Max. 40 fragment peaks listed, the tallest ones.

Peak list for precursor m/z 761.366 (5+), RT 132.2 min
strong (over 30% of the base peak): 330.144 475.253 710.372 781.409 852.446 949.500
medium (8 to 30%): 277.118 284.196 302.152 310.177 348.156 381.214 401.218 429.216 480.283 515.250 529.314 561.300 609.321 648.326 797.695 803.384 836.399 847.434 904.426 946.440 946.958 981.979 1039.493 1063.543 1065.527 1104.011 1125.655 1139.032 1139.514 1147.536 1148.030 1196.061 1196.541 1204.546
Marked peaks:
- y2 +YK, 310.177
- y3 +A, 381.214
- y4 +V, 480.283
- y5 +E, 609.321
- y6 +T, 710.372
- y7 +A, 781.409
- y8 +A, 852.446
- y9 +P, 949.500
- y9++, 475.253
- y10 +N, 1063.543
- b2 +EF, 277.118
- b3 +A, 348.156
- b17++, 981.979
- b18++ +D, 1039.493
- b3-H2O, 330.144
- b4-H2O, 429.216
Assignment: EFAVGNVETHFIEHHKSDLFADESNPAATEVAYK
Chance of being right: 90%
PTMs: none | Share of listed intensity explained: 65% | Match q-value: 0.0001 | Precursor neutral mass: 3801.794 Da | Residues whose order the peaks leave open: E1-F2, V4-S17, L19-S24, Y33-K34

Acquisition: The material is from Arabidopsis thaliana. Sample conditions: material: seedlings; time: 8 days growth, 6 h biotin labelling; medium: liquid medium; extract: streptavidin-purified biotinylated proteins, on-bead trypsin digest. The digest was prepared with trypsin. MS used: Q Exactive Plus.